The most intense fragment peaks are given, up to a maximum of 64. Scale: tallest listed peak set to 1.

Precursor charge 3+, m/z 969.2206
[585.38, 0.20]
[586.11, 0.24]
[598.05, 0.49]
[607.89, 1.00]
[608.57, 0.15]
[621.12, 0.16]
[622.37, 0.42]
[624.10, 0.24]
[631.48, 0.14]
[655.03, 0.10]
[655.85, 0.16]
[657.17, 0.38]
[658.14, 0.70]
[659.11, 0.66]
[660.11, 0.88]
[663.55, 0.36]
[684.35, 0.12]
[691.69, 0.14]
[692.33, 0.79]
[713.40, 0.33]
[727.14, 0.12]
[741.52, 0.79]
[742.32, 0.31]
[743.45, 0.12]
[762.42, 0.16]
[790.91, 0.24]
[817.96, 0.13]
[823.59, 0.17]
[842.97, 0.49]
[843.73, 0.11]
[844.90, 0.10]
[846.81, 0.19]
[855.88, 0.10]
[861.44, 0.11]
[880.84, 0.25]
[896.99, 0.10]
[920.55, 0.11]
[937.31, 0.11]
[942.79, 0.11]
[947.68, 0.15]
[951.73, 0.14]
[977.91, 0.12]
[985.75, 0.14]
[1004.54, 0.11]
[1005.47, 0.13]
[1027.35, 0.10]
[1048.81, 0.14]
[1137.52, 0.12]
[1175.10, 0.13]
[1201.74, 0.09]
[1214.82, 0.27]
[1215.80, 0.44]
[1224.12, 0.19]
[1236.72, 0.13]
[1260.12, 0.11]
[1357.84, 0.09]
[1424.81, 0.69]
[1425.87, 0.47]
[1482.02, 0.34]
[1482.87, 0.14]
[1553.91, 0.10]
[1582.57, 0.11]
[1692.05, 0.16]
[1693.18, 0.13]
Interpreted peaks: 607.89 (y11^2), 713.40 (y13^2), 741.52 (b12^2), 762.42 (y14^2), 846.81 (b14^2), 1214.82 (y11), 1224.12 (b21^2), 1424.81 (y13), 1425.87 (y13 iso1), 1482.02 (b12), 1482.87 (b12 iso1), 1692.05 (b14), 1693.18 (b14 iso1)
Top candidate: [TMT6plex]-VVTVVDPSWLGVPIPPISMQTATIR, probability 90%
Modified residues: a TMT 6/10/11-plex tag on the N-terminus
Mass error: +1.7 ppm
Explained intensity: 30%
Protein: Pre-mRNA-splicing factor ATP-dependent RNA helicase prp16 (PAPYR_6608, A0ABQ8UET9)
Protein's organism: Paratrimastix pyriformis

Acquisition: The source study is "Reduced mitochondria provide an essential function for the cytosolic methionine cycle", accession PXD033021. Organism: Paratrimastix pyriformis. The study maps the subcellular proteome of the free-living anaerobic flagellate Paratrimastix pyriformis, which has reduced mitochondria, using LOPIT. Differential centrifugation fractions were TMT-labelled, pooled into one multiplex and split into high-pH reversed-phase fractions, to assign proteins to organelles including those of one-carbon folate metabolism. Experimental condition: material: cells; tmt channels: differential centrifugation subcellular fractions (LOPIT). Proteolysis was carried out with trypsin. MS2 spectra: CID, acquired on Orbitrap Fusion. The fragment scans are low resolution (about ±0.5 m/z).